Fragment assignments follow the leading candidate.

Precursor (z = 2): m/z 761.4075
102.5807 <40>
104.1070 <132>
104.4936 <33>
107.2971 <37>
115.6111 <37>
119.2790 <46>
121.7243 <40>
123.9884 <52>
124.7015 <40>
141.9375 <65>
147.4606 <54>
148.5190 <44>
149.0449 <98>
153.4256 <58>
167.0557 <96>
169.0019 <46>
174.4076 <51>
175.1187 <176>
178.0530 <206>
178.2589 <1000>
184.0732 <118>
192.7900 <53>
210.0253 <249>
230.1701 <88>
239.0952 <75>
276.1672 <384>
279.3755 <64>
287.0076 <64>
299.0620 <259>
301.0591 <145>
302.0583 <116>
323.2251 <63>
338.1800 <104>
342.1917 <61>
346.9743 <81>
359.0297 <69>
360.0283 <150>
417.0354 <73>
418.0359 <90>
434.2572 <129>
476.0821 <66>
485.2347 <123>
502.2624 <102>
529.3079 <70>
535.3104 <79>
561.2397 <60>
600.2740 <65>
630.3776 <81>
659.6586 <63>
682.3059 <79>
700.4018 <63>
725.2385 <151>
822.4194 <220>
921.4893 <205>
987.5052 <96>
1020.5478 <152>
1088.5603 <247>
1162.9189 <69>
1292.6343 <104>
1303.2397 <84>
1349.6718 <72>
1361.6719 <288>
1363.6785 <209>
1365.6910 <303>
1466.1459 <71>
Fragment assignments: 175.1187 (y1) | 276.1672 (y2) | 502.2624 (y4) | 700.4018 (y6) | 987.5052 (y9) | 1088.5603 (y10) | 434.2572 (b1) | 535.3104 (b2) | 822.4194 (b5) | 921.4893 (b6) | 1020.5478 (b7) | 485.2347 (y4-NH3) | 342.1917 (y6-NH3^2)
Proposed sequence: (tmtpro)-ETGTEVVPETR [0.99]
PTMs: a TMTpro tag on the N-terminus
Chemical formula: C58[13C]7H109N15[15N]2O24
Calculated monoisotopic mass: 1520.8007 Da
Precursor mass error: -0.2 ppm
Cleavages seen: 7 of 10
Protein match: KN motif and ankyrin repeat domain-containing protein 3 (Kank3, Q9Z1P7)
Protein positions: 301-311
Residues the ladder does not order: G3-E5, P8-E9

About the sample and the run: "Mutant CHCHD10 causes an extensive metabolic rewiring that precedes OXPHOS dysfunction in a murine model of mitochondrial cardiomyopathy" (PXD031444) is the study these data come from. Origin (species): Mus musculus. Experimental condition: material: heart. Enzyme: trypsin. MS/MS on Orbitrap Fusion Lumos, fragmentation by HCD.